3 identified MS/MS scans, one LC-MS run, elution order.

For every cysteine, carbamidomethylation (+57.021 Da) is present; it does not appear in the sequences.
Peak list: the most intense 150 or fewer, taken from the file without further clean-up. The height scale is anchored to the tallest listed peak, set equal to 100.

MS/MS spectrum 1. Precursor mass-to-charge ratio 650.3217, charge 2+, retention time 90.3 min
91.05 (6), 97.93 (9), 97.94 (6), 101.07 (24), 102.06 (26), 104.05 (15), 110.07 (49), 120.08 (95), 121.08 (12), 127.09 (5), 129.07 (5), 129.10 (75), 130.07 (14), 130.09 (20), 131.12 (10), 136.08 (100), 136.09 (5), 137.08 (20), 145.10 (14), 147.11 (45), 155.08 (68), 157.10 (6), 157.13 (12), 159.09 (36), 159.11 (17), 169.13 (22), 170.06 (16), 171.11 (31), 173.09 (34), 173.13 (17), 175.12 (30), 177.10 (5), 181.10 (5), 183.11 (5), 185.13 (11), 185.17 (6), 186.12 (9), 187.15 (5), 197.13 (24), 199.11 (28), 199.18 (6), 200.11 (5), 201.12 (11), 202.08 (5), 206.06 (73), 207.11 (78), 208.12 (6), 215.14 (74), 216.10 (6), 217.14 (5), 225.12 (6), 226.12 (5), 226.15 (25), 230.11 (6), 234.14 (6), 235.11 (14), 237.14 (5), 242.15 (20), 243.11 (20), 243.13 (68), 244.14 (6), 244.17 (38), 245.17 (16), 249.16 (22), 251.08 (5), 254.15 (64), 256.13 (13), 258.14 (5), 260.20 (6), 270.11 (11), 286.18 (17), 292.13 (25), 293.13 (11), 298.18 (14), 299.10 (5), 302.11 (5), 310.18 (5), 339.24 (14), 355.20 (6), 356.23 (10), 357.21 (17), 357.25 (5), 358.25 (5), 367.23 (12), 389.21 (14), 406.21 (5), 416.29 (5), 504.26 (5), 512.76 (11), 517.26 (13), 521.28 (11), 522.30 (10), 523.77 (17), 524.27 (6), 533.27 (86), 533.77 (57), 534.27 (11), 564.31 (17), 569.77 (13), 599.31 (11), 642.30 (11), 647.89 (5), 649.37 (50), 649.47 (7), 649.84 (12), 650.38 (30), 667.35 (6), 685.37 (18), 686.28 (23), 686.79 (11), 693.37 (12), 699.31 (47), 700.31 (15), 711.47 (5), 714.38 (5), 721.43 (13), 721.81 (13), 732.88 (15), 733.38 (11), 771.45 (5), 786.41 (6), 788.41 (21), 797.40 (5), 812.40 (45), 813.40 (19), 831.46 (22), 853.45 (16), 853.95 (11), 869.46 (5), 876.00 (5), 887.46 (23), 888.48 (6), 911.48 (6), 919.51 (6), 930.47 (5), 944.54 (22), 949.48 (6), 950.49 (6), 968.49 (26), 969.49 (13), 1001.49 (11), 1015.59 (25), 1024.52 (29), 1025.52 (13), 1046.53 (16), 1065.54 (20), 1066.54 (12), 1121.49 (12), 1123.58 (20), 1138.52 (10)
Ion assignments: immonium M 104.05 | immonium F 120.08 | immonium F iso1 121.08 | y1-H2O 129.10 | y1-NH3 130.09 | immonium Y 136.08 | immonium Y iso1 137.08 | y1 147.11 | a2 207.11 | a2 iso1 208.12 | y2 234.14 | b2 235.11 | int(PGV) 254.15 | int(PGVL) 367.23 | y10++ 533.27 | y10++ iso1 533.77 | y10++ iso2 534.27 | y5 642.30 | y6 699.31 | y6 iso1 700.31 | y7 812.40 | y7 iso1 813.40 | y8 911.48 | y9 968.49 | y9 iso1 969.49 | y10 1065.54 | y10 iso1 1066.54
Leading candidate: SFPGVLGYNMSK
Estimated confidence: 0.99
Precursor mass error: -3.1 ppm
Source protein: Ketoreductase domain-containing protein (NEMVEDRAFT_v1g96329, A7RWS5)
Taxon: Nematostella vectensis
Measured neutral mass: 1298.629 Da
Order taken from the database: S1-F2, Y8-M10

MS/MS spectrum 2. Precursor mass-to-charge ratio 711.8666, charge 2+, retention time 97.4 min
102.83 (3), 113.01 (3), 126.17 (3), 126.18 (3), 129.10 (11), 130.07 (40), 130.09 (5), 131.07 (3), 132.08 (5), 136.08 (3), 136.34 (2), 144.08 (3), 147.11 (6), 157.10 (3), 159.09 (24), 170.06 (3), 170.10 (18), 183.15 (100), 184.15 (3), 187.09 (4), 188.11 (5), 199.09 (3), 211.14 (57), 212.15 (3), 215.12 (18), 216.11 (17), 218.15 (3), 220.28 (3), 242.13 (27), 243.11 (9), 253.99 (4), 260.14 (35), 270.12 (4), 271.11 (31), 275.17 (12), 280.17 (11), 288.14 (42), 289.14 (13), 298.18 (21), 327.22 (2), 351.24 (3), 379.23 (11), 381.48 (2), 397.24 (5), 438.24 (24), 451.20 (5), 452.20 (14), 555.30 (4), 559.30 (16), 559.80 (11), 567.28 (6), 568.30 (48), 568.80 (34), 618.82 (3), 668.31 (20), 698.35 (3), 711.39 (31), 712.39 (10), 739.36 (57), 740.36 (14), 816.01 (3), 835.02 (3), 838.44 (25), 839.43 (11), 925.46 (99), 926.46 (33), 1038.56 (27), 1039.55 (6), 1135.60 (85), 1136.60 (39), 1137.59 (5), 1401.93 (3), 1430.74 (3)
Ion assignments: y1-H2O 129.10 | y1-NH3 130.09 | immonium Y 136.08 | y1 147.11 | immonium W 159.09 | int(PL-CO) 183.15 | int(PL-CO) iso1 184.15 | int(PL) 211.14 | int(PL) iso1 212.15 | y2 218.15 | a2 260.14 | b2-H2O 270.12 | y3 275.17 | int(PLS-H2O) 280.17 | b2 288.14 | b2 iso1 289.14 | int(PLS) 298.18 | int(PLSV) 397.24 | y4 438.24 | y11-H2O++ 559.30 | y11-H2O++ iso1 559.80 | y5 567.28 | y11++ 568.30 | y11++ iso1 568.80 | y12++ 618.82 | y6 668.31 | y7 739.36 | y7 iso1 740.36 | y8 838.44 | y9 925.46 | y9 iso1 926.46 | y10 1038.56 | y10 iso1 1039.55 | y11 1135.60 | y11 iso1 1136.60
Leading candidate: WTPLSVATEYGAK
Estimated confidence: 0.99
Precursor mass error: -0.3 ppm
Measured neutral mass: 1421.719 Da
Order taken from the database: none

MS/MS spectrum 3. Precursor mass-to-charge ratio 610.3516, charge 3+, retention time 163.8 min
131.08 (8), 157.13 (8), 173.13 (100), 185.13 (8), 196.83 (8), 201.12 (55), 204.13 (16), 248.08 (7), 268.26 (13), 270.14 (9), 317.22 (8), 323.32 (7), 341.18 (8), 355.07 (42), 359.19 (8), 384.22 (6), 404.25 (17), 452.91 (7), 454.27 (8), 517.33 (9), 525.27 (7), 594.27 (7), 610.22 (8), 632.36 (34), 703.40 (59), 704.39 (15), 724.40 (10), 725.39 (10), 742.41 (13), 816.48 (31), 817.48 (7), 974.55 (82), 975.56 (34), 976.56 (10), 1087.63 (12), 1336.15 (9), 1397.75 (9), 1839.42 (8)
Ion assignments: int(AL-CO) 157.13 | a2 173.13 | int(AL) 185.13 | b2 201.12 | y2 204.13 | b3-H2O 270.14 | y3 317.22 | b4-H2O 341.18 | b4 359.19 | int(LGNV) 384.22 | y4 404.25 | b5-H2O 454.27 | y5 517.33 | y6 632.36 | y7 703.40 | b8-H2O 724.40 | b8-NH3 725.39 | b8 742.41 | y8 816.48 | y8 iso1 817.48 | y10 974.55 | y10 iso1 975.56 | y10 iso2 976.56 | y11 1087.63
Leading candidate: SLSALGNVISALADLSLGK
Estimated confidence: 0.99
Precursor mass error: +1.3 ppm
Source protein: Kinesin-like protein 6 (NEMVEDRAFT_v1g245960, A7SL10)
Taxon: Nematostella vectensis
Measured neutral mass: 1828.033 Da
Order taken from the database: S1-L2, S3-A4, L5-V8, S10-A11, G18-K19

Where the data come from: The sample derives from Nematostella vectensis. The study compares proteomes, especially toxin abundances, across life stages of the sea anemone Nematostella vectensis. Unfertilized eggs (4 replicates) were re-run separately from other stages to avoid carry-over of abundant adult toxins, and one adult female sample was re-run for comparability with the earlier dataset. The digestion used trypsin. For these measurements the instrument was Q Exactive and fragmentation was done by HCD.